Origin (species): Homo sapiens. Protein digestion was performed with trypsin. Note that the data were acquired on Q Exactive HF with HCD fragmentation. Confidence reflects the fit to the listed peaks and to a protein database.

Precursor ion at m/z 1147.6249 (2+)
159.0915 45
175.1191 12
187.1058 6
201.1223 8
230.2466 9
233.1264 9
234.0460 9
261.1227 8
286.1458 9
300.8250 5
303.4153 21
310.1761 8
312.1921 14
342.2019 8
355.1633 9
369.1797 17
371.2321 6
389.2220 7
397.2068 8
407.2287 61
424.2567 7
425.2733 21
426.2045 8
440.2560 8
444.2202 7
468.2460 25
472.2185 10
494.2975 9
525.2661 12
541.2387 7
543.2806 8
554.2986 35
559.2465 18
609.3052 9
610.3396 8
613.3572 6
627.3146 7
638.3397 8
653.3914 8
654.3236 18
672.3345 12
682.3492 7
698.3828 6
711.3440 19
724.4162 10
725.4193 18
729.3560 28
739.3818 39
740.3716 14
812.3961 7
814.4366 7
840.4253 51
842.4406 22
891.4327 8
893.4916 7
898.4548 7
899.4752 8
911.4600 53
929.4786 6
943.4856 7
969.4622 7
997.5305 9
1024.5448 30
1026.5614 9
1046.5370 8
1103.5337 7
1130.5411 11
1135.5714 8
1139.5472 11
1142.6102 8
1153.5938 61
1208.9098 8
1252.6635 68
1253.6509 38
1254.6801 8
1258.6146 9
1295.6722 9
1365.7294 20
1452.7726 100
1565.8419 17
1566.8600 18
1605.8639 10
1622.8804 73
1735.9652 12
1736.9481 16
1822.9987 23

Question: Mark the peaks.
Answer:
310.18	y2
407.23	y3
554.30	y4
682.35	y5
739.38	y6
840.43	y7
911.46	y8
1024.54	y9
1153.59	y10
1252.66	y11
1365.73	y12
1452.77	y13
1565.84	y14
1622.88	y15
1735.97	y16
1823.00	y17
472.22	b4
559.25	b5
672.33	b6
729.36	b7
842.44	b8
929.48	b9
1135.57	y10-H2O
1605.86	y15-NH3
541.24	b5-H2O
654.32	b6-H2O
711.34	b7-H2O
201.12	SL internal
233.13	PY-CO internal
261.12	PY internal
342.20	LVE internal
159.09	Imm-W

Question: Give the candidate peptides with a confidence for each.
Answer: ADVWSLGISLVELATGQFPYK [probable]